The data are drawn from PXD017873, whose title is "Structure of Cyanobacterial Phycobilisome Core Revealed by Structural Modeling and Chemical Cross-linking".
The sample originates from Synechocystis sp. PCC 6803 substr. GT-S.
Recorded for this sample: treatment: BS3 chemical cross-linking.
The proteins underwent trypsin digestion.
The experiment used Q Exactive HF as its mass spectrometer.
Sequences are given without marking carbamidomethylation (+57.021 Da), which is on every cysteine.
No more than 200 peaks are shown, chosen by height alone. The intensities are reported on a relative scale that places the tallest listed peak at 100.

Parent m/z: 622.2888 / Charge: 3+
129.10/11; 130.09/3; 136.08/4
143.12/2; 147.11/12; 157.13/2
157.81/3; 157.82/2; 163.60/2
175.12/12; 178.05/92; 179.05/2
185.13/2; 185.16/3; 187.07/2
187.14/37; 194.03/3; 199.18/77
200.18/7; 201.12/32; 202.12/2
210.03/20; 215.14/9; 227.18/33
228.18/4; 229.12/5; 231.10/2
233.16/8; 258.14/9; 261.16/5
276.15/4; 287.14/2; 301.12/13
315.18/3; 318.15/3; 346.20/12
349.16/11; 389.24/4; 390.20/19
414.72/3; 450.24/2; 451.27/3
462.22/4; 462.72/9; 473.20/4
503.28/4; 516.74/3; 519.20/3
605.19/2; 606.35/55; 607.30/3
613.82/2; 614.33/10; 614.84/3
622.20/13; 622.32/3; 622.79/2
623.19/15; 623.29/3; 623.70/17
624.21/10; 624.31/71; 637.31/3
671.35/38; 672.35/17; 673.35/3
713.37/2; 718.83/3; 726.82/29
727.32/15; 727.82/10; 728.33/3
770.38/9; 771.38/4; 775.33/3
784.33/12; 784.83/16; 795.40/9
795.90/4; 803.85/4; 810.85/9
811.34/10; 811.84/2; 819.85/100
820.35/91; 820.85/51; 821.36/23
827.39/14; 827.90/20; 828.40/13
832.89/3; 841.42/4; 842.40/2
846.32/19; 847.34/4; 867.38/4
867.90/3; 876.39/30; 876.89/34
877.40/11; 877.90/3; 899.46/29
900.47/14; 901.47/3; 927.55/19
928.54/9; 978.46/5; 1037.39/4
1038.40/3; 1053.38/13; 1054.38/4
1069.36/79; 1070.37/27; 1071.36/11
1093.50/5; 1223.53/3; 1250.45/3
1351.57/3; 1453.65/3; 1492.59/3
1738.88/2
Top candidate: ILADTEEDHAYW(+31.99)LEK [90%]
Modified residues: dioxidation on W12
Elemental formula: C83H121N19O30
Monoisotopic mass: 1863.8527 Da
Mass error: -4.3 ppm
Intensity explained: 40%
Backbone bonds with an ion: 13 of 14
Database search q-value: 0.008
Precursor neutral mass: 1863.845 Da
Order taken from the database: none
Assignments: y1-H2O 129.10; y1-NH3 130.09; Imm-Y 136.08; y1 147.11; a2 199.18; a2 iso1 200.18; b2 227.18; b2 iso1 228.18; y2-H2O 258.14; y2 276.15; y3 389.24; y4 607.30; y11++ 726.82; y11++ iso1 727.32; y5 770.38; y5 iso1 771.38; y12-H2O++ 775.33; y12++ 784.33; y12++ iso1 784.83; y13-H2O++ 810.85; y13-H2O++ iso1 811.34; y13-H2O++ iso2 811.84; y13++ 819.85; y13++ iso1 820.35; y13++ iso2 820.85; y13++ iso3 821.36; y6 841.42; y14-H2O++ 867.38; y14++ 876.39; y14++ iso1 876.89; y14++ iso2 877.40; y14++ iso3 877.90; y7 978.46; y8 1093.50; y10 1351.57